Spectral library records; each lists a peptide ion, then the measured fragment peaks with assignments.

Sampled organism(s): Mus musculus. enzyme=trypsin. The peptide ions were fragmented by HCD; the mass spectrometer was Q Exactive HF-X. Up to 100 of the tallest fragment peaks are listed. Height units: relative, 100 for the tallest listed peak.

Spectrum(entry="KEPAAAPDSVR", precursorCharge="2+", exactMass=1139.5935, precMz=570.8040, peakList=[(82.053,6),(84.045,7,"immonium E-H2O"),(84.081,88,"immonium K-NH3"),(86.097,11),(87.055,4),(101.108,10,"a1"),(110.072,36),(129.102,100),(130.087,12),(147.113,24),(175.119,14,"y1"),(208.096,8),(226.119,9),(227.103,7),(240.134,24,"b2-H2O"),(244.127,11),(258.145,11,"b2"),(311.171,5),(361.218,5,"y3"),(384.694,6),(390.199,12),(398.692,25),(442.234,18,"y9++"),(455.714,38),(464.228,25),(519.743,23),(561.766,14),(631.317,3),(632.326,12),(633.318,4),(642.301,2),(644.330,5,"y6"),(659.318,16),(715.376,7,"y7"),(729.361,6),(737.845,4),(786.400,5,"y8"),(795.386,6),(796.383,10),(816.383,1),(883.463,24,"y9"),(895.401,2),(896.441,12),(910.415,4),(976.431,2),(993.443,3),(994.445,3),(1011.467,17),(1022.463,1)])
Posterior probability: 99%